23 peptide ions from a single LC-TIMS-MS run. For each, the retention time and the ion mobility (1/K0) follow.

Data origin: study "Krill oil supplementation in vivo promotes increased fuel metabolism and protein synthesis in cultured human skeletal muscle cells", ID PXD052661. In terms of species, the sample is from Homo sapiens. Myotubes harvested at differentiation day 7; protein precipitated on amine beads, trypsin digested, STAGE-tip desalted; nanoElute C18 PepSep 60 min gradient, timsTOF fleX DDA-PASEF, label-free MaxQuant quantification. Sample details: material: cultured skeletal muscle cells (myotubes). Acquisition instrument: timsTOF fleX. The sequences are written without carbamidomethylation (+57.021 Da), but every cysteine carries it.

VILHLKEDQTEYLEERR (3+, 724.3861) RT 20.4 min; 1/K0 = 0.884
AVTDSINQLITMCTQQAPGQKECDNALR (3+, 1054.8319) RT 38.2 min; 1/K0 = 0.990
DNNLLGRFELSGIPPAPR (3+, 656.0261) RT 43.8 min; 1/K0 = 0.876
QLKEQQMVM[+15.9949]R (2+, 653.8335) RT 8.7 min; 1/K0 = 0.879
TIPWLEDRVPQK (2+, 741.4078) RT 27.7 min; 1/K0 = 0.948
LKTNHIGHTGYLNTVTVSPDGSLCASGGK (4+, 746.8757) RT 21.7 min; 1/K0 = 0.900
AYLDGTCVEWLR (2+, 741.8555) RT 36.4 min; 1/K0 = 0.931
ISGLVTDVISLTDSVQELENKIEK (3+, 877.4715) RT 59.2 min; 1/K0 = 0.965
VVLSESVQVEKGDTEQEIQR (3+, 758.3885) RT 21.3 min; 1/K0 = 0.938
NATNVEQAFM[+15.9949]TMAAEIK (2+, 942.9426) RT 46.1 min; 1/K0 = 1.038
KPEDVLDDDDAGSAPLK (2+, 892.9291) RT 20.7 min; 1/K0 = 1.004
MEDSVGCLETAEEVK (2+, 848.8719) RT 23.9 min; 1/K0 = 0.994
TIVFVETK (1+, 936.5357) RT 22.1 min; 1/K0 = 1.273
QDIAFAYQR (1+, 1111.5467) RT 20.7 min; 1/K0 = 1.275
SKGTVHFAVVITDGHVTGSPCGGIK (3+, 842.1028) RT 23.9 min; 1/K0 = 0.982
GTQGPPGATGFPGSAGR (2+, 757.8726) RT 17.8 min; 1/K0 = 0.916
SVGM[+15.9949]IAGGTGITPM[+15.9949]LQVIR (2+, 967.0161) RT 35.7 min; 1/K0 = 1.033
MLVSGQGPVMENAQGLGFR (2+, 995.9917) RT 35.6 min; 1/K0 = 1.066
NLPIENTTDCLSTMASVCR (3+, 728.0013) RT 36.5 min; 1/K0 = 0.899
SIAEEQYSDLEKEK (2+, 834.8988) RT 16.6 min; 1/K0 = 1.017
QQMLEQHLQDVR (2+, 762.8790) RT 17.1 min; 1/K0 = 0.937
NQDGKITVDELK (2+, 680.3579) RT 15.2 min; 1/K0 = 0.901
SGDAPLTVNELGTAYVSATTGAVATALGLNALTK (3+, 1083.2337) RT 63.1 min; 1/K0 = 1.024